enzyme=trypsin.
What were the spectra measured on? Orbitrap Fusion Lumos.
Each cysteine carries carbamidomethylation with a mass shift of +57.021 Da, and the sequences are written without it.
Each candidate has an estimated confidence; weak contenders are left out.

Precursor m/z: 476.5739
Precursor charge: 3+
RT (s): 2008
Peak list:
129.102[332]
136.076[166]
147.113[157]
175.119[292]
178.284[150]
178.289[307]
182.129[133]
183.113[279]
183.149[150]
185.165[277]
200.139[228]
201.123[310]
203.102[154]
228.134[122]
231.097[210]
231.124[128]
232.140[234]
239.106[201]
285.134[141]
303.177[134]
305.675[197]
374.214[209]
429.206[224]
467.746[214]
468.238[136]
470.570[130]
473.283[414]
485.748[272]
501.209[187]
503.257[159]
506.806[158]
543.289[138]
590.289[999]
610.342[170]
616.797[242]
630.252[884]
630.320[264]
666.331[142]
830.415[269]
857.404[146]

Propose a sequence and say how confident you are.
{"QVTEISCHGLGAR": "99%"}

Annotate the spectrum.
y1 = 175.119, a2 = 200.139, b2 = 228.134, y3 = 303.177, y6²⁺ = 305.675, y8²⁺ = 429.206, parent-H2O³⁺ = 470.570, y5 = 473.283, y9²⁺ = 485.748, y6 = 610.342, y8 = 857.404

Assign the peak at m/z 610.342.
m/z: 610.342 | Ion: y6 | Description: the last 6 residues (HGLGAR), charge 1+

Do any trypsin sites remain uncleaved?
Zero.

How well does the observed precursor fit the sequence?
The calculated m/z is 476.5735, so the error is +0.8 ppm.